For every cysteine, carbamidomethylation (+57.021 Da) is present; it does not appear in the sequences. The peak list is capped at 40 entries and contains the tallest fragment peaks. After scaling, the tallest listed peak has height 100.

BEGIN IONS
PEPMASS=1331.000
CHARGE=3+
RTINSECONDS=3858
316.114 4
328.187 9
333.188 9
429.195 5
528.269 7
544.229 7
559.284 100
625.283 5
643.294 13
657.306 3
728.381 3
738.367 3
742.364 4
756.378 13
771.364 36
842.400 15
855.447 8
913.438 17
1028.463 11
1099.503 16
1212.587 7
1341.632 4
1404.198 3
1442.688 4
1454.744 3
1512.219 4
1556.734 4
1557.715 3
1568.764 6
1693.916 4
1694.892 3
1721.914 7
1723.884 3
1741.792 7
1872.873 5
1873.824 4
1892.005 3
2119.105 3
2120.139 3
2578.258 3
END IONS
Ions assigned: y3 +TGR = 333.188, y5 +PE = 559.284, y7 +PD = 771.364, y8 +A = 842.400, y9 +A = 913.438, y10 +D = 1028.463, y11 +A = 1099.503, y12 +I = 1212.587, y13 +E = 1341.632, y14 +T = 1442.688, y15 +N = 1556.734, y18 +GGA = 1741.792, y29++ = 1404.198, y31++ +TD = 1512.219, y32++ +I = 1568.764, b3 +VLD = 328.187, b5 +AE = 528.269, b6 +D = 643.294, b7 +L = 756.378, b8 +V = 855.447, b13 = 1454.744, b16 +GPI = 1721.914, b18 +GL = 1892.005, b6-H2O = 625.283, b7-H2O = 738.367, a7 = 728.381, a16 = 1693.916, internal DAE = 316.114, internal LDAE = 429.195
Suggested sequence: VLDAEDLVITDNRGPIGLAGVMGGANTEIADAAPDPETGR (confidence 0.99)
Calculated mass: 3989.9640 Da | Share of listed intensity explained: 89% | Backbone bonds with an ion: 22 of 39 | Neutral mass: 3989.978 Da | Order not fixed by the main ion series: V1-D3, A4-E5, T10-D11, N12-R13, G14-I16, G17-L18, A19-M22, G23-A25, P34-D35, P36-E37, T38-R40

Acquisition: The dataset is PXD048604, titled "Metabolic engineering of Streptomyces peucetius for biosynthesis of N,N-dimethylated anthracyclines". Species of origin: Streptomyces peucetius subsp. caesius. Proteolysis: trypsin. How were the spectra acquired? On Q Exactive HF, using HCD.